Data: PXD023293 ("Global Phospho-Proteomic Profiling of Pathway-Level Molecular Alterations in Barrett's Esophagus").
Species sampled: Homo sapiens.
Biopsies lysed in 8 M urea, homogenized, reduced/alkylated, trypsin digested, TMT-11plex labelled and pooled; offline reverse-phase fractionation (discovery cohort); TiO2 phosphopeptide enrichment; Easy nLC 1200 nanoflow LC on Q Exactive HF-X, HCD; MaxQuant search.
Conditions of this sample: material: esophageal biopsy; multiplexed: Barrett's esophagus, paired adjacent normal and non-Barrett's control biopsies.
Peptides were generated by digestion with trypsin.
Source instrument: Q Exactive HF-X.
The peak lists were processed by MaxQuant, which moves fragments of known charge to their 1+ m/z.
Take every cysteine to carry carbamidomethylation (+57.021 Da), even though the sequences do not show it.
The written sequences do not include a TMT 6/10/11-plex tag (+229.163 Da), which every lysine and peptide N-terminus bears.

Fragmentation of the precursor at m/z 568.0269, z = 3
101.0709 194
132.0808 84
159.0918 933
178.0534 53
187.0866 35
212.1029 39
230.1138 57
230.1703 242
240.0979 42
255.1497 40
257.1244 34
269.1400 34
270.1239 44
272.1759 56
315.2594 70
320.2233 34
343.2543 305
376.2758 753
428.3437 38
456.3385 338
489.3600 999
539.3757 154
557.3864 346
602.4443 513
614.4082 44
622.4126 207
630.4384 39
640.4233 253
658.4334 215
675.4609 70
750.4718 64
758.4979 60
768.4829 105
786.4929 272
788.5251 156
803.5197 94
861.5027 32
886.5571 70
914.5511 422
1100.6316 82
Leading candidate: LITTQQWLIK [firm, 99%]
Modifications: only the fixed ones | Monoisotopic mass: 1701.0595 Da | Precursor mass error: -0.4 ppm | Bond coverage: 9 of 9 | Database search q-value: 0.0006 | Order taken from the database: none
Assignments: 101.0709 -> imm(Q) | 159.0918 -> imm(W) | 212.1029 -> int. TQ-H2O | 230.1138 -> int. TQ | 230.1703 -> tag ion | 257.1244 -> int. QQ | 315.2594 -> a1 | 343.2543 -> b1 | 376.2758 -> y1 | 428.3437 -> a2 | 456.3385 -> b2 | 489.3600 -> y2 | 539.3757 -> b3-H2O | 557.3864 -> b3 | 602.4443 -> y3 | 630.4384 -> a4 | 640.4233 -> b4-H2O | 658.4334 -> b4 | 758.4979 -> a5 | 768.4829 -> b5-H2O | 786.4929 -> b5 | 788.5251 -> y4 | 886.5571 -> a6 | 914.5511 -> b6 | 1100.6316 -> b7